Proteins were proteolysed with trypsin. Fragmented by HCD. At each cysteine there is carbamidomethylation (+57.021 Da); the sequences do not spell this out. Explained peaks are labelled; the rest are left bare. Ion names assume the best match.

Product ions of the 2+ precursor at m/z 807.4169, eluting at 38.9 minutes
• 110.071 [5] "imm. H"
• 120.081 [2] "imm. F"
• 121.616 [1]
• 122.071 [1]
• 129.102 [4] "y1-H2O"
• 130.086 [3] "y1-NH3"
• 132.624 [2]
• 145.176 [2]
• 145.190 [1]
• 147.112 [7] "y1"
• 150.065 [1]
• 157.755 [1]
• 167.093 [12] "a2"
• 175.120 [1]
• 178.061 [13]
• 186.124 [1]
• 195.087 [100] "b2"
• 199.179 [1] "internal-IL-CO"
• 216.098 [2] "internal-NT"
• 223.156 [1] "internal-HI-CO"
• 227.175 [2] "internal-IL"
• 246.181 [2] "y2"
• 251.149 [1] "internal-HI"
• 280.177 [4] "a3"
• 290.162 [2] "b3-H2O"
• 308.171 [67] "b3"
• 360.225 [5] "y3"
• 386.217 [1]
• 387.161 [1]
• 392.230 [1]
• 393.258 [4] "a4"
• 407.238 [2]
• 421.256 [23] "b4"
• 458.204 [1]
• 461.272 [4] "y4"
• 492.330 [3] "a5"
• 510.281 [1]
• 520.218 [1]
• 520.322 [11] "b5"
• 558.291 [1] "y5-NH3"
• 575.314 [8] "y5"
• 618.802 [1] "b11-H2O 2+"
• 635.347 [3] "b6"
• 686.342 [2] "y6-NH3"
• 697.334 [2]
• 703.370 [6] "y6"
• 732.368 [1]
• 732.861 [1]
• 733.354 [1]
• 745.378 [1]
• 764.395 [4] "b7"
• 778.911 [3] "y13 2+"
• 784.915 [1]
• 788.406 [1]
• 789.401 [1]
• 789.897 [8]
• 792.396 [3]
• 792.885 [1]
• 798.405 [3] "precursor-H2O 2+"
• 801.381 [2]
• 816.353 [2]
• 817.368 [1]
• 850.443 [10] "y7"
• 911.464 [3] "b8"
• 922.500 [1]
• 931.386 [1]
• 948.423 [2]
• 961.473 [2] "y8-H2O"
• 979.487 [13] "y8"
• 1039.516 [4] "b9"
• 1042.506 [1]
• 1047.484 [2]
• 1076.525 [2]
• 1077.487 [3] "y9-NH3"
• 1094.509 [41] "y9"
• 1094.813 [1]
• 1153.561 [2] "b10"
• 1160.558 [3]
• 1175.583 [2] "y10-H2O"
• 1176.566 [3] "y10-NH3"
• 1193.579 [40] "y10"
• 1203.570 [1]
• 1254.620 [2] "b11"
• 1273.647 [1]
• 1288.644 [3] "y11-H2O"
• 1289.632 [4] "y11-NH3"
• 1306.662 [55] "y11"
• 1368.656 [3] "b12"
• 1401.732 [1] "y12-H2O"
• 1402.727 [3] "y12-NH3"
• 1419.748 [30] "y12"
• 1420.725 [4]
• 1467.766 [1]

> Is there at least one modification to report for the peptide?
Negative.

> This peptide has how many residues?
The peptide has 14 residues.

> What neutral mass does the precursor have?
The expression (m/z − 1.00728) × 2 evaluates to 1612.819 Da.

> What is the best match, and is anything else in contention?
GHILVDEFQNTNVK
Certainty: 85%
Could also be: GHIIVDEFQNTNVK (prob. 10%)
These differ only by I and L, which have the same mass.

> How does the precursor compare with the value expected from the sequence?
The calculated m/z is 807.4177, so the error is -1.0 ppm.

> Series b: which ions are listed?
b2, b3, b4, b5, b6, b7, b8, b9, b10, b11 and b12.

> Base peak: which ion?
m/z 195.087 is labelled b2, which refers to the first 2 residues (GH), charge 1+.

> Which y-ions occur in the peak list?
y1, y2, y3, y4, y5, y6, y7, y8, y9, y10, y11, y12 and y13.